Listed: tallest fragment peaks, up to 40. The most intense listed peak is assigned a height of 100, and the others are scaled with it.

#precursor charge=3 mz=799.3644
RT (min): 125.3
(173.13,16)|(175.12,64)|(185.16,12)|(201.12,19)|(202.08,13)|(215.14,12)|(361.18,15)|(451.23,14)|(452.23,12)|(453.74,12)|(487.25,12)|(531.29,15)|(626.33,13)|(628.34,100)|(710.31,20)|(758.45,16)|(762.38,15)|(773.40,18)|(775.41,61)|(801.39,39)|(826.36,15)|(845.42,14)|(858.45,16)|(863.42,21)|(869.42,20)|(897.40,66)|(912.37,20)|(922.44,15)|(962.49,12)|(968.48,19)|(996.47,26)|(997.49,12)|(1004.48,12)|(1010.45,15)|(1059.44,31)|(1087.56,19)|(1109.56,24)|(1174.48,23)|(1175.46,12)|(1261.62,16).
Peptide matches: {"ERPEEANAVLIDFSDEEGYGR": "90%"}
Mass error: -8.9 ppm
Explained intensity: 37%
Bonds covered: 10 of 20
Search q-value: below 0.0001
From protein: Putative splicing factor 3a (A0A3Q0KBM9)
Location: 118-138
Protein's organism: Schistosoma mansoni
Peak annotations:
(173.13,16) ?|(175.12,64) y1|(185.16,12) ?|(201.12,19) ?|(202.08,13) ?|(215.14,12) ?|(361.18,15) ?|(451.23,14) ?|(452.23,12) y4|(453.74,12) ?|(487.25,12) ?|(531.29,15) ?|(626.33,13) ?|(628.34,100) ?|(710.31,20) y6|(758.45,16) ?|(762.38,15) ?|(773.40,18) ?|(775.41,61) ?|(801.39,39) ?|(826.36,15) b7|(845.42,14) ?|(858.45,16) ?|(863.42,21) ?|(869.42,20) y16-18^2|(897.40,66) b8|(912.37,20) y8|(922.44,15) ?|(962.49,12) ?|(968.48,19) a9|(996.47,26) b9|(997.49,12) ?|(1004.48,12) ?|(1010.45,15) ?|(1059.44,31) y9|(1087.56,19) ?|(1109.56,24) b10|(1174.48,23) y10|(1175.46,12) ?|(1261.62,16) ?.

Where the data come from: The sample analysed here came from Schistosoma mansoni. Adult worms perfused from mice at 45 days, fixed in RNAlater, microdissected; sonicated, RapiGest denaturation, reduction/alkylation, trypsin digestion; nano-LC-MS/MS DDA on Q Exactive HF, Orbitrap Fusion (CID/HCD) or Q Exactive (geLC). Experimental condition: material: male posterior third (back end); time: adult, 45 days after mouse infection; sex: male. Digestion was done with trypsin.